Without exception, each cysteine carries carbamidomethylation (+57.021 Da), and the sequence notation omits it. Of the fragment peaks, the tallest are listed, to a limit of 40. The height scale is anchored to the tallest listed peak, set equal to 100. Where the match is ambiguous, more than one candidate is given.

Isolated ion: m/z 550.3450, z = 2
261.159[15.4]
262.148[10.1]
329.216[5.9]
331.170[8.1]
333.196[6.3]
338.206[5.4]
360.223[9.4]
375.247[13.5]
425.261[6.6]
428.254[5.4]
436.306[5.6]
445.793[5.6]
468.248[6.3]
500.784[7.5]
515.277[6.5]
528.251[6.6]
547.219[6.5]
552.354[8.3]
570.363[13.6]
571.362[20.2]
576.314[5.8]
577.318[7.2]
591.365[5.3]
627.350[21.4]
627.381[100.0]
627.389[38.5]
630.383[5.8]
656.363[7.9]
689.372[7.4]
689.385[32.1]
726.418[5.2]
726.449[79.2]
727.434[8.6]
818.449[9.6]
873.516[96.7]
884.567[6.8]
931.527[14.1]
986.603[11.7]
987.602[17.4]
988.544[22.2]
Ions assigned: 360.223 is y4 | 570.363 is y6 +PL | 627.381 is y7 +G | 726.449 is y8 +V | 873.516 is y9 +F | 986.603 is y10 +L | 627.389 is b6 | 261.159 is LF internal
Shortlist:
1) ILFVGPLAAAK 99%
Theoretical neutral mass: 1098.6801 Da
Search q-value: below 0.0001
Protein: Metal-dependent hydrolase (CCNA_00695, A0A0H3C7L1)
Protein positions: 50-60
Protein's organism: Caulobacter vibrioides
Precursor neutral mass: 1098.675 Da
Order not fixed by the main ion series: A8-K11

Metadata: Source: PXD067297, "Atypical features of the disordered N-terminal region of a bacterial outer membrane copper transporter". Sample organism: Caulobacter vibrioides NA1000. Sample details: strain: NA1000; medium: PYE. The protease here was trypsin. The spectra were recorded on timsTOF Pro.